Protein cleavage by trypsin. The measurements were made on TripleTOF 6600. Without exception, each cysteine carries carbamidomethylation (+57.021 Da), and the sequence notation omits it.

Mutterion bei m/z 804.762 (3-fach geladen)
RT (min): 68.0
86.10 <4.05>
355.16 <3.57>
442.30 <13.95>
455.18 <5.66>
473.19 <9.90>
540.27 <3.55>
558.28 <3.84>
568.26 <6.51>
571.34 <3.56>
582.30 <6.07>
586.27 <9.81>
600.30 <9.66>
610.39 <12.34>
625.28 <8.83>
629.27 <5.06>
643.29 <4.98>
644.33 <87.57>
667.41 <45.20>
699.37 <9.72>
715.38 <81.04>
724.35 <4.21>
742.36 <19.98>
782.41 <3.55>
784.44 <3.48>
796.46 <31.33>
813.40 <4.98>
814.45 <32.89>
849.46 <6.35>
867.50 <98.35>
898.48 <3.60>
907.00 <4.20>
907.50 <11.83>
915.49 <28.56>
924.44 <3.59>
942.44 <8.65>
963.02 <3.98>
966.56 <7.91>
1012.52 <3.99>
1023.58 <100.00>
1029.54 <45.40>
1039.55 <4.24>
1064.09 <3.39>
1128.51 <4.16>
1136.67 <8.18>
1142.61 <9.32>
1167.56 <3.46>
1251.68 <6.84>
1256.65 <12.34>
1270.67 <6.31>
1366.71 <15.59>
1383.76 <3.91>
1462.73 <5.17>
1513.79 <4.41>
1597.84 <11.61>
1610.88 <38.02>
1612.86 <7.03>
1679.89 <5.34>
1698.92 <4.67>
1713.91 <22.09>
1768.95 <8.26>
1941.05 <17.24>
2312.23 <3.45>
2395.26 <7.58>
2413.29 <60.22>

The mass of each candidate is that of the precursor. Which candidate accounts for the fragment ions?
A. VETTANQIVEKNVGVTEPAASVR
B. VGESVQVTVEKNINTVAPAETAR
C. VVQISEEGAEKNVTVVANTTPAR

B; VGESVQVTVEKNINTVAPAETAR.

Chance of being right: 99%
Annotation: [(644.33, "y6"), (715.38, "y7"), (814.45, "y8"), (915.49, "y9"), (1029.54, "y10"), (1142.61, "y11"), (1256.65, "y12"), (1513.79, "y14"), (1612.86, "y15"), (1713.91, "y16"), (907.00, "y17++"), (1941.05, "y18"), (1064.09, "y20++"), (600.30, "b6"), (699.37, "b7"), (1270.67, "b12"), (1383.76, "b13"), (849.46, "b16++"), (1768.95, "b17"), (1012.52, "y10-NH3"), (898.48, "y17-NH3++"), (355.16, "b4-H2O"), (582.30, "b6-H2O"), (782.41, "b8-H2O"), (1366.71, "b13-NH3"), (1679.89, "b16-H2O"), (86.10, "Imm-L/I")]